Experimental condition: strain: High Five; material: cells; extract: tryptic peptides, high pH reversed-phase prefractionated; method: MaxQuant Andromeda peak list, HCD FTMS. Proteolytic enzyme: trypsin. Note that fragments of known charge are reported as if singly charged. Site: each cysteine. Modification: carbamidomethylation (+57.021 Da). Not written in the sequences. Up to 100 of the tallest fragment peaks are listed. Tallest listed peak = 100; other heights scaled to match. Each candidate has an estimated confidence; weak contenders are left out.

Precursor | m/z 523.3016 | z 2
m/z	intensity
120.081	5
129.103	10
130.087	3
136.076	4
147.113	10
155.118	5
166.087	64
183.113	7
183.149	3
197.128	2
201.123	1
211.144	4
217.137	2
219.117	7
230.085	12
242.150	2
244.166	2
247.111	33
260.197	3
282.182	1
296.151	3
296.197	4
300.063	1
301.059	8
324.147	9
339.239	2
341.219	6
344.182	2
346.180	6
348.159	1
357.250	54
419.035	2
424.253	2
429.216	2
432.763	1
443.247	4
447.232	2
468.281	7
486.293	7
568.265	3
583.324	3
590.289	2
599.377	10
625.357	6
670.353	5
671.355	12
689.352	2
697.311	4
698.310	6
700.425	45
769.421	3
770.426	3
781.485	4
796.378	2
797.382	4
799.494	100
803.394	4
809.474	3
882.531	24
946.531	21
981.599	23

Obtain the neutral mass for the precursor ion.
It is 1044.589 Da, since (m/z − 1.00728) × 2 gives that value.

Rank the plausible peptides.
1) VM(+15.99)VTLEPLK 99%

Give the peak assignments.
y1	147.113
y2	260.197
y3	357.250
y4	486.293
y5	599.377
y6	700.425
y7	799.494
y8	946.531
b2	247.111
b3	346.180
b4	447.232
b6	689.352
y1-18	129.103
y1-17	130.087
y3-18	339.239
y4-18	468.281
y7-18	781.485
y8-64	882.531
b2-64	183.113
b3-64	282.182
b4-18	429.216
b6-64	625.357
a2	219.117
internal PL-28	183.149
internal VT	201.123
internal PL	211.144
internal TLE	344.182
internal M(+15.99)VT	348.159

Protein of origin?
Probable glutamine--tRNA ligase (LOC113508384, A0A7E5X451, Trichoplusia ni), residues 575 to 583.

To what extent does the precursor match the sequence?
Expected m/z 523.3017; deviation -0.3 ppm.